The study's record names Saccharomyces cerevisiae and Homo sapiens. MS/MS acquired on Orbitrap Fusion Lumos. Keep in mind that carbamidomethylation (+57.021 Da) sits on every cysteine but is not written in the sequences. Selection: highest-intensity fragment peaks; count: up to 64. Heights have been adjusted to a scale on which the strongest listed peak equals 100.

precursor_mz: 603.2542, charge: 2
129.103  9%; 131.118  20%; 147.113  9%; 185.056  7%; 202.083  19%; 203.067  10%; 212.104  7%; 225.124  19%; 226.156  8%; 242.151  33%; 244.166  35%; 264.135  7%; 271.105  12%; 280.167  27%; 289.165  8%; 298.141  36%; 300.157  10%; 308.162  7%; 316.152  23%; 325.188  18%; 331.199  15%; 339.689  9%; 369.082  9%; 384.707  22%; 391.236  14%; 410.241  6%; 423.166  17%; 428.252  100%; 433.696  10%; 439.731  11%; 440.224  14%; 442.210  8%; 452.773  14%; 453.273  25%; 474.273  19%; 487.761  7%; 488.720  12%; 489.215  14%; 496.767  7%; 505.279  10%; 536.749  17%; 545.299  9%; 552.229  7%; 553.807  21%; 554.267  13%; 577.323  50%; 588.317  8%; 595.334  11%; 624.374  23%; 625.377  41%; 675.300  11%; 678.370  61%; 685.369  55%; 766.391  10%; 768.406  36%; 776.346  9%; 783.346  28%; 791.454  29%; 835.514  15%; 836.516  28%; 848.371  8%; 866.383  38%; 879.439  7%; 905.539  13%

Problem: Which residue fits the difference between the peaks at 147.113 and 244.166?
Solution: Subtraction gives 97.053, which matches the residue mass of proline (P) (97.053).

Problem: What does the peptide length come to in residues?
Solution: It contains 9 residues.

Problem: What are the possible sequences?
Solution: LQT[+79.9663]PNT[+79.9663]FPK
Probability correct: 99%
Competing matches: -

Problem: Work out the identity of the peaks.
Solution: 147.11 = y1 | 244.17 = y2 | 391.24 = y3 | 783.35 = y6 | 242.15 = b2 | 423.17 = b3 | 129.10 = y1-H2O | 226.16 = y2-H2O | 474.27 = y4-H3PO4 | 588.32 = y5-H3PO4 | 685.37 = y6-H3PO4 | 866.38 = y7-H3PO4 | 433.70 = y7-H3PO4++ | 225.12 = b2-NH3 | 325.19 = b3-H3PO4 | 554.27 = parent-H3PO4++

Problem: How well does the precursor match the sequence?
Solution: Calculated m/z: 603.2538; error: +0.7 ppm.

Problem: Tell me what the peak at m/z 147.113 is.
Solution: m/z 147.113 is y1: the last residue (K), charge 1+.

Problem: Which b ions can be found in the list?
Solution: b2 and b3.